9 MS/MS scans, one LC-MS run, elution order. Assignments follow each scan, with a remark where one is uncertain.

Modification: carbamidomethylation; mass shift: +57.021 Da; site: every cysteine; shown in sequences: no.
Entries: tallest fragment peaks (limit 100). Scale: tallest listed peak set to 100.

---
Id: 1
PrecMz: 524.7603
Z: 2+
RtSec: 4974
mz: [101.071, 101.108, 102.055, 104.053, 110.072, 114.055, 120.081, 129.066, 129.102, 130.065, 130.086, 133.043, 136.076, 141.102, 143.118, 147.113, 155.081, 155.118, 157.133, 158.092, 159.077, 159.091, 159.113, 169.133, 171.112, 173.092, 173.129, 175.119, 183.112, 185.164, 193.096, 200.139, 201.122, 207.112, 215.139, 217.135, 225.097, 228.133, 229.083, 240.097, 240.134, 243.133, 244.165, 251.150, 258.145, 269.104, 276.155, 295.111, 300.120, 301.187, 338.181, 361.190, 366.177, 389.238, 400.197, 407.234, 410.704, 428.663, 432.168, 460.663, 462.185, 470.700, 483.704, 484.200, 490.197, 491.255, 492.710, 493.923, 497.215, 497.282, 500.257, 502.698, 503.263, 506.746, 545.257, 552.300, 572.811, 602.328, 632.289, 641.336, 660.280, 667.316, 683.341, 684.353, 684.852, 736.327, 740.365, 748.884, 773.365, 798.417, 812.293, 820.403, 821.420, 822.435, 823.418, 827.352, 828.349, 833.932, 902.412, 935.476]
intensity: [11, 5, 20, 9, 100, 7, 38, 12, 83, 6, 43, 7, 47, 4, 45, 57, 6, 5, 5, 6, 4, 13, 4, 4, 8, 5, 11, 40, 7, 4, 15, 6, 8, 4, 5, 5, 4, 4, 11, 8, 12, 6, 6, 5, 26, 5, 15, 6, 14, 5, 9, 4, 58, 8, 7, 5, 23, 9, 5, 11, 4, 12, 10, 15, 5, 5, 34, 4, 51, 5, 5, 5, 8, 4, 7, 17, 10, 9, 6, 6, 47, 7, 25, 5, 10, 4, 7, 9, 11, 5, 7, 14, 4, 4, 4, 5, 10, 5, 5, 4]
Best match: [+27.9949]-SLHMYLEK, 0.70; or S[+27.9949]LHMYLEK, 0.20
Localization is not certain.
Measured neutral mass: 1047.506 Da
Fragment annotation for the first candidate: 101.108 [immonium K], 102.055 [immonium E], 104.053 [immonium M], 110.072 [immonium H], 129.102 [y1-H2O], 130.086 [y1-NH3], 136.076 [immonium Y], 147.113 [y1], 201.122 [a2], 215.139 [int(LE-CO)], 243.133 [int(LE)], 251.150 [int(LH)], 258.145 [y2-H2O], 269.104 [int(HM)], 276.155 [y2], 295.111 [int(MY)], 338.181 [a3], 366.177 [b3], 389.238 [y3], 410.704 [y6++], 432.168 [int(HMY)], 497.215 [b4], 545.257 [int(LHMY)], 552.300 [y4], 632.289 [a5], 660.280 [b5], 683.341 [y5], 773.365 [b6], 820.403 [y6], 902.412 [b7]

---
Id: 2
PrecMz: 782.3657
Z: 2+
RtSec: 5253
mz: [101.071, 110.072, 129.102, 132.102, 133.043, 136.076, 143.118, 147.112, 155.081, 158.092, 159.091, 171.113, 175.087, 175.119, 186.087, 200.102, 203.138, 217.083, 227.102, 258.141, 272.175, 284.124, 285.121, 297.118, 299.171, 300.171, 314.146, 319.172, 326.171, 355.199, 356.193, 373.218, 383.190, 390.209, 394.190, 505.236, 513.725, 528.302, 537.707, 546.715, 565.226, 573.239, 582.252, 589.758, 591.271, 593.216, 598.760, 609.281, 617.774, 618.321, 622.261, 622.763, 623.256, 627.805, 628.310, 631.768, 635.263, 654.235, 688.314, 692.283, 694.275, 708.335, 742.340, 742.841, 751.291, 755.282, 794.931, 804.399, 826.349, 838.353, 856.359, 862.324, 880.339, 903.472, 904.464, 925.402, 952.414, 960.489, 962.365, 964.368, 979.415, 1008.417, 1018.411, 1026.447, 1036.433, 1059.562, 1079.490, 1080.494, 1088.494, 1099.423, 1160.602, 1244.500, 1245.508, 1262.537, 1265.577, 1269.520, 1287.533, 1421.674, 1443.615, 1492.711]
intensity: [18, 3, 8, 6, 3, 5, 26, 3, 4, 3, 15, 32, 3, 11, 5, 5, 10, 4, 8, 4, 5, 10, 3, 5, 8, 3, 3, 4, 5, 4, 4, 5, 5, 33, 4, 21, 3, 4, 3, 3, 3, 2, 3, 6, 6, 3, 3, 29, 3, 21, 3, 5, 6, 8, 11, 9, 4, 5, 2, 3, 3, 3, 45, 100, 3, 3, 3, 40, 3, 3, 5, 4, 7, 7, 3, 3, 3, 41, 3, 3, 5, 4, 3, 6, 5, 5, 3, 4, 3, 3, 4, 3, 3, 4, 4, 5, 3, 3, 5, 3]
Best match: VAQGQGEGEVGPEVAL with an aluminium ion in place of three protons (+23.958 Da) (unlocalised), 0.90
Measured neutral mass: 1562.717 Da
Fragment annotation: 101.071 [immonium Q], 132.102 [y1], 143.118 [a2], 171.113 [b2], 203.138 [y2], 299.171 [b3], 356.193 [b4], 528.302 [y5], 694.275 [b7], 751.291 [b8], 862.324 [b9-H2O], 880.339 [b9], 962.365 [b10-NH3], 979.415 [b10], 1018.411 [b11-H2O], 1036.433 [b11], 1080.494 [y11], 1244.500 [b13-H2O], 1245.508 [b13-NH3], 1262.537 [b13], 1265.577 [y13]

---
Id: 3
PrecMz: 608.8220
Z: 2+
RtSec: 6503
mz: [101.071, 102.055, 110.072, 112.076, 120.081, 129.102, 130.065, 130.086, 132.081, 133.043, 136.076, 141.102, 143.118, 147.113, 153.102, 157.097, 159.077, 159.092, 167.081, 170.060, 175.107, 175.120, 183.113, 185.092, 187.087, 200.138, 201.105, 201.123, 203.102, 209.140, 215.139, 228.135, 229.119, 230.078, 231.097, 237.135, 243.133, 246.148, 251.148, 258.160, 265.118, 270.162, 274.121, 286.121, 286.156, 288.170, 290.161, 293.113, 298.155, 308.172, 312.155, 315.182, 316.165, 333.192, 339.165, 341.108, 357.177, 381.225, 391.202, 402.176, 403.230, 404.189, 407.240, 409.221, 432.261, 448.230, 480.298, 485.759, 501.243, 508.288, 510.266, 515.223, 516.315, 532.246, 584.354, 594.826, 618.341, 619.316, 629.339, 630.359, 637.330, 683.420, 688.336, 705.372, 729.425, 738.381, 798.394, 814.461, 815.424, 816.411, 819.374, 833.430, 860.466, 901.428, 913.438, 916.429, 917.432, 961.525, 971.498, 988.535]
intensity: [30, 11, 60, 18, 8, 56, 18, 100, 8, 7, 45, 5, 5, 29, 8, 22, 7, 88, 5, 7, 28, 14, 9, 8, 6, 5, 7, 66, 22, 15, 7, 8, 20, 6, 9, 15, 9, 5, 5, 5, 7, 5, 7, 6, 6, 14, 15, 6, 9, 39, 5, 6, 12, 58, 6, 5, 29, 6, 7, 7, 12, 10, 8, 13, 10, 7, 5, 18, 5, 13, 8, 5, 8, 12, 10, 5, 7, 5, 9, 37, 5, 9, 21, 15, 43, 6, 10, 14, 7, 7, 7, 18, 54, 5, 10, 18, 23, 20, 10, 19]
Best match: DLQMVNIS[+27.9949]LR, 0.90
Theoretical neutral mass: 1215.6282 Da; Bonds covered: 7 of 9; Measured neutral mass: 1215.629 Da
Fragment annotation: 101.071 [immonium Q], 175.120 [y1], 201.123 [a2], 229.119 [b2], 339.165 [b3-H2O], 357.177 [b3], 403.230 [y3], 485.759 [y8-H2O++], 516.315 [y4], 630.359 [y5], 729.425 [y6], 860.466 [y7], 971.498 [y8-NH3], 988.535 [y8]

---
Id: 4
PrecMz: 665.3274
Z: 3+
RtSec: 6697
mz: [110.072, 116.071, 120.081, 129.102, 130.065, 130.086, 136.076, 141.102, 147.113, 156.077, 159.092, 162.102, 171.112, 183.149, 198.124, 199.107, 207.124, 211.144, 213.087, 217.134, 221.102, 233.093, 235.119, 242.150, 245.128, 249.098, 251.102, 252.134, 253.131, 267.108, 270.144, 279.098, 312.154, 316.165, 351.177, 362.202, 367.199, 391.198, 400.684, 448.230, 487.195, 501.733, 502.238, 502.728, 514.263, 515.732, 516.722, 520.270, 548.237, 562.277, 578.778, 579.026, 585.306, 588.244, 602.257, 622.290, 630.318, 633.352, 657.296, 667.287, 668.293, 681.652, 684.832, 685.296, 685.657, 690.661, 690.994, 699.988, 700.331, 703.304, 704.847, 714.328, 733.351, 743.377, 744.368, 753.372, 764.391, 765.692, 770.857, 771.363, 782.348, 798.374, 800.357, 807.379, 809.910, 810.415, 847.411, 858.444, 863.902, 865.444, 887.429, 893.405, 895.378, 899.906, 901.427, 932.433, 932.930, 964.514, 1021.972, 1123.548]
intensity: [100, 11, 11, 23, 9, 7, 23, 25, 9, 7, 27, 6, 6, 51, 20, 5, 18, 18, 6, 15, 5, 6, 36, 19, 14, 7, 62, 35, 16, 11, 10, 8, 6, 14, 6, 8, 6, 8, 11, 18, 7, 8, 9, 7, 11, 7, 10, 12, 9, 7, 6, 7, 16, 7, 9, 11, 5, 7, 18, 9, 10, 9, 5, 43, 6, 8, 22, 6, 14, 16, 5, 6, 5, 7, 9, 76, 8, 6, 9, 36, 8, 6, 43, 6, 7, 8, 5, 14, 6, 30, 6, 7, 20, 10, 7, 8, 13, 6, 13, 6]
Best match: DYPLPDVAHVTMLSASQK with a sodium ion in place of a proton (+21.982 Da) (unlocalised), 0.90
Measured neutral mass: 1992.960 Da
Fragment annotation: 110.072 [immonium H], 129.102 [y1-H2O], 130.086 [y1-NH3], 136.076 [immonium Y], 147.113 [y1], 251.102 [a2], 279.098 [b2], 362.202 [y3], 515.732 [b9++], 520.270 [y5], 633.352 [y6], 704.847 [y13++], 744.368 [y14-H2O++], 753.372 [y14++], 764.391 [y7], 809.910 [y15++], 810.415 [y15++ 13C], 858.444 [y16++], 865.444 [y8], 893.405 [b8], 964.514 [y9]

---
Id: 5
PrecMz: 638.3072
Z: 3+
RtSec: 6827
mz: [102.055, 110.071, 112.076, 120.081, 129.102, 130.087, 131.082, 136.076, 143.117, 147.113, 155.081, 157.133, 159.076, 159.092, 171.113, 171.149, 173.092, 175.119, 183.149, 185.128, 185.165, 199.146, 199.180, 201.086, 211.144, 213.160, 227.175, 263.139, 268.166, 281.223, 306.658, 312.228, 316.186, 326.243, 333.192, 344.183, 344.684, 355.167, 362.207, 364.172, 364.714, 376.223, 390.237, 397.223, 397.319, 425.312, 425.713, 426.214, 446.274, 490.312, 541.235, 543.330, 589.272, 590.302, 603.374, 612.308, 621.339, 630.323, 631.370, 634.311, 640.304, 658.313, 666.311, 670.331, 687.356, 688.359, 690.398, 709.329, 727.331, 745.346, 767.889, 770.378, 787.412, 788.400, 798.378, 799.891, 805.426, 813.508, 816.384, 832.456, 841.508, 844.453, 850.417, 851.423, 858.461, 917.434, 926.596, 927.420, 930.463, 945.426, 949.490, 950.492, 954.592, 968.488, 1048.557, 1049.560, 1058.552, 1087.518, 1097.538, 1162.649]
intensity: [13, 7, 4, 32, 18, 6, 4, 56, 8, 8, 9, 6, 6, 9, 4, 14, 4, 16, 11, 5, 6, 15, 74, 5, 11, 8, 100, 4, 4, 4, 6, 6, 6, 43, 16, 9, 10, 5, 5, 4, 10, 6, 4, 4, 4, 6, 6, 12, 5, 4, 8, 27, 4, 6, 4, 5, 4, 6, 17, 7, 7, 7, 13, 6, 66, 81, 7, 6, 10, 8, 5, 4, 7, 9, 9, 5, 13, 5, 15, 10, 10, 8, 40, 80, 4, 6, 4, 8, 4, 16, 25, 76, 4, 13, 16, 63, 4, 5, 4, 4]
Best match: ETDRGVSAEYS[+27.9949]FPLWK, 0.90
Theoretical neutral mass: 1911.9003 Da; Bonds covered: 10 of 15; Measured neutral mass: 1911.900 Da
Fragment annotation: 102.055 [a1], 120.081 [immonium F], 129.102 [y1-H2O], 130.087 [y1-NH3], 136.076 [immonium Y], 147.113 [y1], 159.092 [immonium W], 333.192 [y2], 364.172 [b7-H2O++], 397.223 [int(PLW)], 446.274 [y3], 541.235 [b5-H2O], 543.330 [y4], 630.323 [a6], 640.304 [b6-H2O], 658.313 [b6], 690.398 [y5], 727.331 [b7-H2O], 745.346 [b7], 787.412 [y6-H2O], 788.400 [y6-NH3], 798.378 [b8-H2O], 805.426 [y6], 816.384 [b8], 917.434 [a9], 927.420 [b9-H2O], 945.426 [b9], 968.488 [y7], 1097.538 [y8]

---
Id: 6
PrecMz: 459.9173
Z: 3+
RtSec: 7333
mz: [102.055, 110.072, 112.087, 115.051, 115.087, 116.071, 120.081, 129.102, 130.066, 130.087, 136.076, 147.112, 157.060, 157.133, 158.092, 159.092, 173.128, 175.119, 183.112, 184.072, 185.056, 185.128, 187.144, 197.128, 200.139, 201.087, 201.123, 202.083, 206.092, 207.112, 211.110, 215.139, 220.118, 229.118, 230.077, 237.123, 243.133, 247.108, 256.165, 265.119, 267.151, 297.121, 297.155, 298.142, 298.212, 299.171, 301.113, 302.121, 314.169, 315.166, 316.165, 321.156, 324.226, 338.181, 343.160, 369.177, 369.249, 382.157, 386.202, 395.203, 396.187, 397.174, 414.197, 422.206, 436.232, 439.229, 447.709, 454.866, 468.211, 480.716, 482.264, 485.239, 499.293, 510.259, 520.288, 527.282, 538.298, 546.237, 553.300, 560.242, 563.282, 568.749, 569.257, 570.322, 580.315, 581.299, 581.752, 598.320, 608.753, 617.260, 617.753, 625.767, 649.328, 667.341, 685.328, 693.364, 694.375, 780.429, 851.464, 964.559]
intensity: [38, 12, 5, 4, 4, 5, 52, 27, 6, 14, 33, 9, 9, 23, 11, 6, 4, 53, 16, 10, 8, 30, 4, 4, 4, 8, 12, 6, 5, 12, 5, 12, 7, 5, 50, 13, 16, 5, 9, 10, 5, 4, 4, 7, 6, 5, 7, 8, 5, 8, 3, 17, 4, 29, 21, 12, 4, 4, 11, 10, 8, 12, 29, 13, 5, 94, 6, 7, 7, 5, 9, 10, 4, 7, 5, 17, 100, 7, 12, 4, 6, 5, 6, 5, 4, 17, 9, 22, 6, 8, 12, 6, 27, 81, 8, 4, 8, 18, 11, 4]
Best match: NN[+0.9840]IALALEVTYR, 0.90; or N[+0.9840]NIALALEVTYR, 0.05
Localization is not certain.
Theoretical neutral mass: 1376.7300 Da; Bonds covered: 10 of 11; Measured neutral mass: 1376.730 Da
Fragment annotation for the first candidate: 102.055 [immonium E], 112.087 [immonium R-NH3], 136.076 [immonium Y], 157.133 [int(IA-CO)], 158.092 [y1-NH3], 173.128 [int(VT-CO)], 175.119 [y1], 183.112 [int(VT-H2O)], 185.128 [int(IA)], 201.123 [int(VT)], 202.083 [a2], 211.110 [y3-H2O++], 215.139 [int(LE-CO)], 220.118 [y3++], 229.118 [int(N[+0.9840]I)], 230.077 [b2], 237.123 [int(TY-CO)], 243.133 [int(LE)], 247.108 [int(TY-H2O)], 256.165 [int(ALA)], 265.119 [int(TY)], 298.212 [int(IAL)], 314.169 [int(ALE)], 315.166 [a3], 321.156 [y2-NH3], 338.181 [y2], 343.160 [b3], 369.249 [int(IALA)], 386.202 [a4], 396.187 [b4-H2O], 397.174 [b4-NH3], 414.197 [b4], 422.206 [y3-NH3], 439.229 [y3], 510.259 [b5-NH3], 520.288 [y4-H2O], 527.282 [b5], 538.298 [y4], 570.322 [a6], 580.315 [b6-H2O], 581.299 [b6-NH3], 598.320 [b6], 649.328 [y5-H2O], 667.341 [y5], 694.375 [b7-NH3], 780.429 [y6], 851.464 [y7]

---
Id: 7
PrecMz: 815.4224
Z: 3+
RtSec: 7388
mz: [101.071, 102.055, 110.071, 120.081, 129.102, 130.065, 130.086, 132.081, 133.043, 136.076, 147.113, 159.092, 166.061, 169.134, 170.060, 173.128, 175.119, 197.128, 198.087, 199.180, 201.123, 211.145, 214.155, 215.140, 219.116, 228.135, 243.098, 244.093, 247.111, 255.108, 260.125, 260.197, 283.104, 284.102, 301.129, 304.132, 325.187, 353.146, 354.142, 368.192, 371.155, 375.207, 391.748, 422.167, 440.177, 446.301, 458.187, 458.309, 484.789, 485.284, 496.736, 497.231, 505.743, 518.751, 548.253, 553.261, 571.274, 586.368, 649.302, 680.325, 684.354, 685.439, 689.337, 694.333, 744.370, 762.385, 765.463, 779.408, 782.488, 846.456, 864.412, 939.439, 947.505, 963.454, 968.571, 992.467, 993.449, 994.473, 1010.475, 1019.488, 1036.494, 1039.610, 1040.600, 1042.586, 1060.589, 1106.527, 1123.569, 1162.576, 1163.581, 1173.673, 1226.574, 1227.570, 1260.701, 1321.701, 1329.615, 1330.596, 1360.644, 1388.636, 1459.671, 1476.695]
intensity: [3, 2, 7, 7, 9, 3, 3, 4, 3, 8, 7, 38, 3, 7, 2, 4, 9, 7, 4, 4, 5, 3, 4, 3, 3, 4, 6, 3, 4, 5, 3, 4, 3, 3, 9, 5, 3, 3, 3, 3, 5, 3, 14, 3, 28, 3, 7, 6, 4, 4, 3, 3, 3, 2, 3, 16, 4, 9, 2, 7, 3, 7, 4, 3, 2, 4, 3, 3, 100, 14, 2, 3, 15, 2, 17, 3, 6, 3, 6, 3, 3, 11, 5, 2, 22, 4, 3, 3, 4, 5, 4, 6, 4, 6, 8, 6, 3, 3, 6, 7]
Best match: QIEGHTICALGD[-18.0106]GAAWPVQGLIR, 0.85; or another sequence or form, 0.15
Theoretical neutral mass: 2443.2430 Da; Bonds covered: 11 of 22; Measured neutral mass: 2443.245 Da
Fragment annotation: 101.071 [a1], 102.055 [immonium E], 110.071 [immonium H], 133.043 [immonium C(cam)], 159.092 [immonium W], 169.134 [int(PV-CO)], 175.119 [y1], 197.128 [int(PV)], 214.155 [a2], 215.140 [int(TI)], 228.135 [int(VQ)], 283.104 [int(GD[-18.0106]GA)], 325.187 [int(PVQ)], 391.748 [y7++], 458.309 [y4], 484.789 [y8++], 496.736 [b9-H2O++], 497.231 [b9-NH3++], 505.743 [b9++], 548.253 [b5-NH3], 586.368 [y5], 649.302 [b6-NH3], 685.439 [y6], 694.333 [b14-H2O++], 762.385 [b7-NH3], 765.463 [y7-NH3], 779.408 [b7], 782.488 [y7], 939.439 [b8], 968.571 [y8], 992.467 [b9-H2O], 993.449 [b9-NH3], 1010.475 [b9], 1039.610 [y9], 1106.527 [b10-NH3], 1123.569 [b10], 1162.576 [b11-H2O], 1163.581 [b11-H2O 13C], 1321.701 [y13], 1388.636 [b14-NH3], 1459.671 [b15-NH3], 1476.695 [b15]

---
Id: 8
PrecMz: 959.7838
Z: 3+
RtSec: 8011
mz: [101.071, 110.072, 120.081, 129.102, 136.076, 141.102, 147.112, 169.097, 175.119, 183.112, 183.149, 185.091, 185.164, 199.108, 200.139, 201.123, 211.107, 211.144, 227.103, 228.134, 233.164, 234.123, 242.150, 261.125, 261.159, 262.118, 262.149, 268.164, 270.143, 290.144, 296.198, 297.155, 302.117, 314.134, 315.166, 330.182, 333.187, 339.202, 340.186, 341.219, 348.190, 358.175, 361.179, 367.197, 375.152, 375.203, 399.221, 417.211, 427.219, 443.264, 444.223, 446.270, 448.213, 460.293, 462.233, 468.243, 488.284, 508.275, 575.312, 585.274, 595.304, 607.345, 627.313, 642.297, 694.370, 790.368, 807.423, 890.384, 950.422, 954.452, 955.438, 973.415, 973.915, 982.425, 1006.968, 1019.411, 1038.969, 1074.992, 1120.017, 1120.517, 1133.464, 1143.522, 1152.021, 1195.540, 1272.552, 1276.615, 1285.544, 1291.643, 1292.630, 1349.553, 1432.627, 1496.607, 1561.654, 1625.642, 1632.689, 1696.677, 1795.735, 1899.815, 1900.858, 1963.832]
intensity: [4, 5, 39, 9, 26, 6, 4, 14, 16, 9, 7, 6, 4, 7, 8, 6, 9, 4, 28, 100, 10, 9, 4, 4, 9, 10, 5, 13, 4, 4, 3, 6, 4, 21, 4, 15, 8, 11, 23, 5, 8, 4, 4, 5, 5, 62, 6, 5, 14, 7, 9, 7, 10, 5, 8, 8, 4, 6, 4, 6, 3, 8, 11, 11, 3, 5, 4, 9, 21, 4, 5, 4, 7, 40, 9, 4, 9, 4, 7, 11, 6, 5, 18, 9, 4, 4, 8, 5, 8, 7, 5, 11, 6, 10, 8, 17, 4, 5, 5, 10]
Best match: LNFLSPELPAVAEFS[+27.9949]TNETM[+15.9949]GHSADR, 0.55; or LNFLSPELPAVAEFST[+27.9949]NETM[+15.9949]GHSADR, 0.35
Localization is not certain.
Measured neutral mass: 2876.330 Da
Fragment annotation for the first candidate: 110.072 [immonium H], 120.081 [immonium F], 141.102 [int(PA-CO)], 169.097 [int(PA)], 175.119 [y1], 183.112 [int(LS-H2O)], 183.149 [int(LP-CO)], 185.091 [int(SP)], 199.108 [int(PE-CO)], 200.139 [a2], 201.123 [int(LS)], 211.107 [b2-NH3], 211.144 [int(LP)], 227.103 [int(PE)], 228.134 [b2], 233.164 [int(FL-CO)], 234.123 [int(NF-CO)], 242.150 [int(AVA)], 261.159 [int(FL)], 262.118 [int(NF)], 268.164 [int(PAV)], 290.144 [y2], 314.134 [int(SPE)], 330.182 [int(FLS-H2O)], 339.202 [int(PAVA)], 340.186 [int(PEL)], 348.190 [int(FLS)], 358.175 [b3-NH3], 361.179 [y3], 375.203 [b3], 427.219 [int(LSPE)], 448.213 [y4], 460.293 [a4], 462.233 [int(NFLS)], 468.243 [int(PAVAE)], 488.284 [b4], 508.275 [int(PELPA)], 575.312 [b5], 585.274 [y5], 607.345 [int(PELPAV)], 642.297 [y6], 890.384 [y8], 950.422 [y18-CH4SO++], 973.415 [y18-H2O++], 973.915 [y18-NH3++], 982.425 [y18++], 1006.968 [y19-CH4SO++], 1019.411 [y9], 1038.969 [y19++], 1120.017 [y21-CH4SO++], 1120.517 [y21-CH4SO++ 13C], 1133.464 [y10], 1143.522 [y21-NH3++], 1152.021 [y21++], 1195.540 [y22++], 1285.544 [y12-CH4SO], 1349.553 [y12], 1496.607 [y13], 1561.654 [y14-CH4SO], 1625.642 [y14], 1632.689 [y15-CH4SO], 1696.677 [y15], 1795.735 [y16], 1963.832 [y18]

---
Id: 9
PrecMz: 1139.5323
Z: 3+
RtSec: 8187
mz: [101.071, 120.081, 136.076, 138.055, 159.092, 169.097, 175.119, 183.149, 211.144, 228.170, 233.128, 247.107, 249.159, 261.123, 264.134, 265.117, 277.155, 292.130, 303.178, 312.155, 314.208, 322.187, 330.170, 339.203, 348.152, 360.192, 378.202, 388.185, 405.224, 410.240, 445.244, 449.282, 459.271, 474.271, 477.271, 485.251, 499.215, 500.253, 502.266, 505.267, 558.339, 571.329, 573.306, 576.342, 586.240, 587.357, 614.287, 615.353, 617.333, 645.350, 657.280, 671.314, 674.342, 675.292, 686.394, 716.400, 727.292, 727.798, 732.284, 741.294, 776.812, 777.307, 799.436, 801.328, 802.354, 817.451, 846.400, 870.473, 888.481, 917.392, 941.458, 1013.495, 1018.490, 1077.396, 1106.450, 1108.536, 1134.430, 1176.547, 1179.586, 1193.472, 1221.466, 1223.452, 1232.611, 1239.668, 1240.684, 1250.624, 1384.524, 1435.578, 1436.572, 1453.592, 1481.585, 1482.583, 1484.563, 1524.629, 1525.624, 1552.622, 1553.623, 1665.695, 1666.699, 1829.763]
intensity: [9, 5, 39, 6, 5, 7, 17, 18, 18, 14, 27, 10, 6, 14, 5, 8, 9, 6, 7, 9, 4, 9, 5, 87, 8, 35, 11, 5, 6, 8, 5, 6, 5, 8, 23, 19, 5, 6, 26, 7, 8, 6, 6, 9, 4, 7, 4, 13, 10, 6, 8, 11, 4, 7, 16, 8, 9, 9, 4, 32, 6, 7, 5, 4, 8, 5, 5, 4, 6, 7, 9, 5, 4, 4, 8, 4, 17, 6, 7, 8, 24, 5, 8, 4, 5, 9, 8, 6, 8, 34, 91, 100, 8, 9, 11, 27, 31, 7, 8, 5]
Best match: YTIVVSATASDAAPLQYLAPYSGCS[+27.9949]MGEYFR, 0.90
Theoretical neutral mass: 3415.5741 Da; Bonds covered: 19 of 30; Measured neutral mass: 3415.575 Da
Fragment annotation: 101.071 [immonium Q], 120.081 [immonium F], 136.076 [immonium Y], 175.119 [y1], 247.107 [b2-H2O], 265.117 [b2], 314.208 [int(TIV)], 322.187 [y2], 339.203 [int(PLQ)], 348.152 [int(PYS)], 360.192 [b3-H2O], 378.202 [b3], 410.240 [int(APLQ)], 445.244 [int(YLAP)], 477.271 [b4], 485.251 [y3], 502.266 [int(PLQY)], 576.342 [b5], 614.287 [y4], 615.353 [int(PLQYL)], 671.314 [y5], 716.400 [b7-H2O], 732.284 [y12-H2O++], 741.294 [y12++], 776.812 [y13++], 777.307 [y13++ 13C], 802.354 [y6], 817.451 [b8-H2O], 888.481 [b9-H2O], 917.392 [y7], 1134.430 [y9], 1179.586 [b12], 1221.466 [y10], 1232.611 [b13-H2O], 1250.624 [b13], 1384.524 [y11], 1481.585 [y12], 1482.583 [y12 13C], 1552.622 [y13], 1553.623 [y13 13C], 1665.695 [y14], 1666.699 [y14 13C]

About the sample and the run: Sample organism: Mus musculus. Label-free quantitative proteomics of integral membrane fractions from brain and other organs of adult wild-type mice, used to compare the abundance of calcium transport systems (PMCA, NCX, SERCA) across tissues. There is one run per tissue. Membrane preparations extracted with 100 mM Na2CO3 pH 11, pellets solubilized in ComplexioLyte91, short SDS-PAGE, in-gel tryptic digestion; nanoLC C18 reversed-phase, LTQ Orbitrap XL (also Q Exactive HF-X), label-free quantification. The sample: genotype: wild type; material: heart; extract: integral membrane fraction (carbonate-extracted); time: adult. The proteins were cleaved with trypsin.